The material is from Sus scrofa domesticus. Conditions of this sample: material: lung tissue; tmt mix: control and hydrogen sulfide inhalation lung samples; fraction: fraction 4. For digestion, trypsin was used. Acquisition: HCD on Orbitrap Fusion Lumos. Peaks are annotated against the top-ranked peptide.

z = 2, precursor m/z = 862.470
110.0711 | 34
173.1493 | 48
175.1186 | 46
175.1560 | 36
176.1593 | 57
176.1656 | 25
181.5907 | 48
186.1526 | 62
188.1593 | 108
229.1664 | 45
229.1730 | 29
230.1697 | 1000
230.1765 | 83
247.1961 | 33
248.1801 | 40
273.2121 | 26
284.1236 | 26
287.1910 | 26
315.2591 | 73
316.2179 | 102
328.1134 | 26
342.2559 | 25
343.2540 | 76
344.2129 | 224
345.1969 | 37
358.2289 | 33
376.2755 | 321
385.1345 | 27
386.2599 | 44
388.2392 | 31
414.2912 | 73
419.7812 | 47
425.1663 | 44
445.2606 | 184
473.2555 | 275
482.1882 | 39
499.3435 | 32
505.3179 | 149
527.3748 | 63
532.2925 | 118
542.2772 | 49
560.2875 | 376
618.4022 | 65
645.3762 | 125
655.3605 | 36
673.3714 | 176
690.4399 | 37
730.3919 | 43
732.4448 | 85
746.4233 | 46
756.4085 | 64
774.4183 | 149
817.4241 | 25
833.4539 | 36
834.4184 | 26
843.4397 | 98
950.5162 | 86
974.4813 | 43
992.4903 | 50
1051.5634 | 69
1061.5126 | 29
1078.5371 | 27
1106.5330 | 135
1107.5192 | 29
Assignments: 376.2755 y1, 505.3179 y2, 618.4022 y3, 732.4448 y4, 950.5162 y6, 1051.5634 y7, 344.2129 b1, 473.2555 b2, 560.2875 b3, 673.3714 b4, 774.4183 b5, 992.4903 b7, 1106.5330 b8, 542.2772 b3-H2O, 655.3605 b4-H2O, 756.4085 b5-H2O, 843.4397 b6-H2O, 974.4813 b7-H2O, 316.2179 a1, 445.2606 a2, 532.2925 a3, 645.3762 a4, 746.4233 a5, 1078.5371 a8, 230.1697 intact tag
Proposed sequence: [TMT6plex]-NESLTSMNLEK[TMT6plex] (secure, 99%)
PTMs: a TMT 6/10/11-plex tag on the N-terminus and a TMT 6/10/11-plex tag on K11
Calculated monoisotopic mass: 1722.9228 Da
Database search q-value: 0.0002
Measured neutral mass: 1722.925 Da